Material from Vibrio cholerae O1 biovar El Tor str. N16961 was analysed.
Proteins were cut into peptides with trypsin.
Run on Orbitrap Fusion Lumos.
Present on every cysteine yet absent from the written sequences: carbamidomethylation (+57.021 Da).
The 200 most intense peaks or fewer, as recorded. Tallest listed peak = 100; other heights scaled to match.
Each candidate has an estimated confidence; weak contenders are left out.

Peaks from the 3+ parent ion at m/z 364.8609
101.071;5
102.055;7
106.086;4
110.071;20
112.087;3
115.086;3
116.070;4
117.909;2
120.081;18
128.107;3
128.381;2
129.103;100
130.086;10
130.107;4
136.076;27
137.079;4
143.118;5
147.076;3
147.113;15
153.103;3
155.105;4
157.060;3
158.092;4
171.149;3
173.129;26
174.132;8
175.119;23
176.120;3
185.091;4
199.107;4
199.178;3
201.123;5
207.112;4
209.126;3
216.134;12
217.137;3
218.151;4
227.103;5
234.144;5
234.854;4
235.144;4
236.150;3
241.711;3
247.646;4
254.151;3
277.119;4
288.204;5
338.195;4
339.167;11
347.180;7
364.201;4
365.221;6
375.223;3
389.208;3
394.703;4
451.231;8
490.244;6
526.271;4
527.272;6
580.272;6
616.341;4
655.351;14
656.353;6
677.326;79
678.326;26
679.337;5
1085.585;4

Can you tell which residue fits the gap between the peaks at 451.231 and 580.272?
gap=129.041; residue=glutamate (E); residue mass=129.043

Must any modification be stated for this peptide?
None.

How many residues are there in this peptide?
Number of residues: 9.

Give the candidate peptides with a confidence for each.
ISSKPEFER
P(correct): 99%

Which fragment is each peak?
102.055 (imm(E)) | 112.087 (imm(R-NH3)) | 120.081 (imm(F)) | 158.092 (y1-NH3) | 173.129 (a2) | 174.132 (a2 iso1) | 175.119 (y1) | 176.120 (y1 iso1) | 201.123 (b2) | 339.167 (y5(2+)) | 394.703 (y6-NH3(2+)) | 451.231 (y3) | 490.244 (y8(2+)) | 580.272 (y4) | 677.326 (y5) | 678.326 (y5 iso1)

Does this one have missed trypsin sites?
No, none.

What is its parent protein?
D-2-hydroxyglutarate dehydrogenase (VC_1198, Q9KSQ8), residues 80 to 88.

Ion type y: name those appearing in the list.
y1, y3, y4, y5 and y8.

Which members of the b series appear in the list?
b2.